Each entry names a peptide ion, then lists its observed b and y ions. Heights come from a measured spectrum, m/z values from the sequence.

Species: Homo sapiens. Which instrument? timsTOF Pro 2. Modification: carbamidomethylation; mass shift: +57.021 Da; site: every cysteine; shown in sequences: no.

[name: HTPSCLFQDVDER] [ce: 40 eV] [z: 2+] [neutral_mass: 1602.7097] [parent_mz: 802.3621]
mass;rel_int (%);label
304.162;52;y2
518.257;50;y4
583.229;100;b5
761.342;45;y6
908.411;46;y7
1021.495;55;y8
1185.536;43;b10
1268.558;38;y10
1365.610;39;y11

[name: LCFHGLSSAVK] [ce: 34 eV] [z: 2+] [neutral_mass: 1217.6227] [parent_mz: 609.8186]
mass;rel_int (%);label
404.250;35;y4
491.282;70;y5
558.249;16;b4
604.366;89;y6
615.271;32;b5
661.388;100;y7
728.355;46;b6
798.447;27;y8
815.387;11;b7
902.419;35;b8
945.515;36;y9
973.456;30;b9
1072.524;50;b10

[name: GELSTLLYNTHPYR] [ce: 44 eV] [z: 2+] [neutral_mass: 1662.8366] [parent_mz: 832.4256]
mass;rel_int (%);label
300.155;16;b3
338.182;16;y2
387.187;24;b4
435.235;35;y3
488.235;16;b5
572.294;29;y4
601.319;15;b6
673.342;28;y5
714.403;18;b7
787.385;100;y6
877.467;13;b8
950.448;74;y7
991.509;15;b9
1063.532;43;y8
1092.557;8;b10
1176.616;32;y9
1277.664;8;y10
1364.696;24;y11

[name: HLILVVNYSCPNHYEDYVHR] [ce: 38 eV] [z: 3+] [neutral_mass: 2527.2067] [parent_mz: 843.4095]
mass;rel_int (%);label
364.234;100;b3
477.318;12;b4
574.310;29;y4
576.387;24;b5
665.302;55;y10 2+
675.455;41;b6
789.498;37;b7
870.365;33;y13 2+
952.561;11;b8
981.442;15;y7
1039.594;38;b9
1082.997;55;y17 2+
1139.539;46;y18 2+
1196.081;17;y19 2+
1232.544;27;y9
1329.597;19;y10

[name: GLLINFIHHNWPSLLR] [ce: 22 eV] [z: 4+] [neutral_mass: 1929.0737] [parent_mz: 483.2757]
mass;rel_int (%);label
293.190;42;y5 2+
401.287;35;y3
488.319;86;y4
511.780;40;y8 2+
580.310;51;y9 2+
580.322;53;b10 2+
585.372;100;y5
636.852;42;y10 2+
658.392;28;b6
673.362;49;b11 2+
710.386;56;y11 2+
767.407;84;y12 2+
771.451;36;y6
771.476;30;b7
823.949;47;y13 2+
885.494;40;y7
908.535;19;b8
1022.553;15;y8
1045.594;3;b9

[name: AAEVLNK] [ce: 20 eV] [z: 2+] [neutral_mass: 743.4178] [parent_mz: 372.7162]
mass;rel_int (%);label
261.156;77;y2
371.193;54;b4
374.240;53;y3
473.308;74;y4
602.351;100;y5
673.388;55;y6

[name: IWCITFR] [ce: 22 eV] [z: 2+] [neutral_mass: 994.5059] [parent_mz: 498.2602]
mass;rel_int (%);label
300.171;42;b2
322.187;38;y2
423.235;35;y3
460.201;46;b3
536.319;44;y4
573.285;26;b4
674.333;25;b5
696.350;100;y5
882.429;58;y6

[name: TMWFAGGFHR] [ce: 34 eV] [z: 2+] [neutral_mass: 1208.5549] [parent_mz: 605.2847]
mass;rel_int (%);label
312.178;100;y2
516.268;36;y4
566.243;28;b4
573.289;47;y5
644.326;90;y6
791.395;70;y7
977.474;83;y8
1108.515;32;y9